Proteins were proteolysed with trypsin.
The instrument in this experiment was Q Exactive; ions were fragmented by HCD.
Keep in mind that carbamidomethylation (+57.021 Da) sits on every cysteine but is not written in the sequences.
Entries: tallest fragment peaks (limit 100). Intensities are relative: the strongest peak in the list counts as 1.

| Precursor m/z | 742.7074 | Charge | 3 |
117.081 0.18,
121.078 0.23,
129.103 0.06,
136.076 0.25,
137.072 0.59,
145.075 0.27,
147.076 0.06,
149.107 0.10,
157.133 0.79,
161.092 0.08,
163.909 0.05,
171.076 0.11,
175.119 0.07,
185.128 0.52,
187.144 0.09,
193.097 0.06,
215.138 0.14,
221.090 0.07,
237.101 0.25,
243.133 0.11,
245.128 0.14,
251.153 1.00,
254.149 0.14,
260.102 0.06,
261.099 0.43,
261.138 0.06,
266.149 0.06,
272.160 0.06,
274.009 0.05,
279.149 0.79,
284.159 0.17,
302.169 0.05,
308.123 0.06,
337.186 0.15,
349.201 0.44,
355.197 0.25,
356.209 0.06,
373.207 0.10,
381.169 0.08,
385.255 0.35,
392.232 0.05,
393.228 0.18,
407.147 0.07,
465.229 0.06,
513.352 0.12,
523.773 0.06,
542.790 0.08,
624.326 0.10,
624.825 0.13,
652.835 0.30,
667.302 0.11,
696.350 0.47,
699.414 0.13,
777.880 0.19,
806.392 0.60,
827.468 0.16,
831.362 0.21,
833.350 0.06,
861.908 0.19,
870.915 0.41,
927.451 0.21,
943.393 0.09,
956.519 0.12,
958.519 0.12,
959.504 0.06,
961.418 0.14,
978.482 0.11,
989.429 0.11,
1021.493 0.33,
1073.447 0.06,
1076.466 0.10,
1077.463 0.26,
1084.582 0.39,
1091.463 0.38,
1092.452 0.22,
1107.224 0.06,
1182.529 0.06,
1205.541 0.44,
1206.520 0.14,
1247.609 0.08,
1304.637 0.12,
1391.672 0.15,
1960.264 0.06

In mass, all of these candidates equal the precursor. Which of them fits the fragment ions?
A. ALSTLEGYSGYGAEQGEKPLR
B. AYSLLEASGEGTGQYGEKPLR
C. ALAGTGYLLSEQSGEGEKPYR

Option A. Looking at matched b and y ions, we get 21 for A, 7 for B and 3 for C.

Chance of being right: 99%
Identified fragments:
mz,ion
136.076,imm(Y)
157.133,a2
175.119,y1
185.128,b2
187.144,int. TL-CO
193.097,int. GY-CO
215.138,int. TL
221.090,int. GY
243.133,int. LE
254.149,b3-H2O
272.160,b3
284.159,int. LST-H2O
302.169,int. LST
308.123,int. GYS
355.197,b4-H2O
373.207,b4
385.255,y3
513.352,y4
542.790,y10^2
624.326,y11^2
624.825,y11^2 isotope
652.835,y12^2
696.350,y13^2
699.414,y6
777.880,y14^2
806.392,y15^2
827.468,y7
861.908,y16-H2O^2
870.915,y16^2
927.451,y17^2
956.519,y8
1021.493,y19^2
1084.582,y10
1304.637,y12
1391.672,y13